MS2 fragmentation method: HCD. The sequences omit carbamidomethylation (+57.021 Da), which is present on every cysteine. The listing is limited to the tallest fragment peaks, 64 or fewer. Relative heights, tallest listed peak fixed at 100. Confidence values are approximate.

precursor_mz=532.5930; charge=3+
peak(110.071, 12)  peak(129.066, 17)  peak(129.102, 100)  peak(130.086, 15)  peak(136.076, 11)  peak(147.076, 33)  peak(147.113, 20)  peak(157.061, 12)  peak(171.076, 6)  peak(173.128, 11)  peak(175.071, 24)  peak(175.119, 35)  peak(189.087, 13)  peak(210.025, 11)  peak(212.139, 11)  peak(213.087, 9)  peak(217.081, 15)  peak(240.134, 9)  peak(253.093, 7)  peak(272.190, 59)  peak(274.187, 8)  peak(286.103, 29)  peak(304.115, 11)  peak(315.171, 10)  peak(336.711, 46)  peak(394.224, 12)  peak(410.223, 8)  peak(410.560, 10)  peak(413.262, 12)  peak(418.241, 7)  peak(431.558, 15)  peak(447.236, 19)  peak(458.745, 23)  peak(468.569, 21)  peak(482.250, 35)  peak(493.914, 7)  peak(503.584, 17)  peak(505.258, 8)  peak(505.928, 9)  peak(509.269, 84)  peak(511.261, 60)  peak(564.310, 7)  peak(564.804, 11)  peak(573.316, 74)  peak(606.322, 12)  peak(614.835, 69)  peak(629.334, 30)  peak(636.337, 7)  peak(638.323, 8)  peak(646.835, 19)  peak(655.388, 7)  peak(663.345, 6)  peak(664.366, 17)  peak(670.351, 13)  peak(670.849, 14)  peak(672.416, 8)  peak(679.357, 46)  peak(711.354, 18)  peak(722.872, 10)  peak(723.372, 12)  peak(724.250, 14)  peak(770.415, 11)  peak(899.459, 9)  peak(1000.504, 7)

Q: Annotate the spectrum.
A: 175.119 is y1 +R | 274.187 is y2 +V | 272.190 is y4^2+ +LR | 672.416 is y5 +E | 336.711 is y5^2+ | 394.224 is y6^2+ +D | 458.745 is y7^2+ +E | 509.269 is y8^2+ +T | 573.316 is y9^2+ +K | 646.835 is y10^2+ +M(ox) | 431.558 is y10^3+ | 711.354 is y11^2+ +E | 503.584 is y12^3+ +S | 175.071 is b2 +SS | 304.115 is b3 +E | 413.262 is y3-17 | 655.388 is y5-17 | 770.415 is y6-17 | 899.459 is y7-17 | 1000.504 is y8-17 | 564.310 is y9-18^2+ | 564.804 is y9-17^2+ | 614.835 is y10-64^2+ | 638.323 is y10-17^2+ | 679.357 is y11-64^2+ | 157.061 is b2-18 | 286.103 is b3-18 | 147.076 is a2 | 511.261 is prec-64^3+ | 189.087 is internal-SE-28 | 217.081 is internal-SE

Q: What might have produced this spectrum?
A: SSEM(ox)KTEDELRVR, confident